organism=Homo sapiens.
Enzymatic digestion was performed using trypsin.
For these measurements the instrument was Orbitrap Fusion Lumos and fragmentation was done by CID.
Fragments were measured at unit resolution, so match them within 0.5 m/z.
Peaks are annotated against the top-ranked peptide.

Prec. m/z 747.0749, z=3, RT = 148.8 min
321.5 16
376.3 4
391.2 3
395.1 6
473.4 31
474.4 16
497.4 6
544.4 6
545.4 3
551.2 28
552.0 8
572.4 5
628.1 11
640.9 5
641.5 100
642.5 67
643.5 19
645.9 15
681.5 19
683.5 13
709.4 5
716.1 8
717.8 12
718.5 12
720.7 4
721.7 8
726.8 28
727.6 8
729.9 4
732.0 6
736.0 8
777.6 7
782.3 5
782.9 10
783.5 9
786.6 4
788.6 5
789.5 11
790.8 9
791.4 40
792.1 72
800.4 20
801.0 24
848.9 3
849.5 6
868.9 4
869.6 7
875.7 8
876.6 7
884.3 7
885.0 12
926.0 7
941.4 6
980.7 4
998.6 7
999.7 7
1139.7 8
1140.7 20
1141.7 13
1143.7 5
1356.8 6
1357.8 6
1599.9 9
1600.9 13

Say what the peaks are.
376.3 is y1, 473.4 is y2, 544.4 is y3, 641.5 is y4, 321.5 is y4 2+, 788.6 is y5, 395.1 is y5 2+, 875.7 is y6, 551.2 is y8 2+, 868.9 is y14 2+, 998.6 is y16 2+, 709.4 is y17 3+, 391.2 is b3, 718.5 is b6, 789.5 is b7, 1139.7 is b10, 726.8 is b13 2+, 800.4 is b14 2+, 884.3 is b16 2+

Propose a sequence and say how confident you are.
1. NEFITLAHVNPQSFPAPK[+229.1629], 99%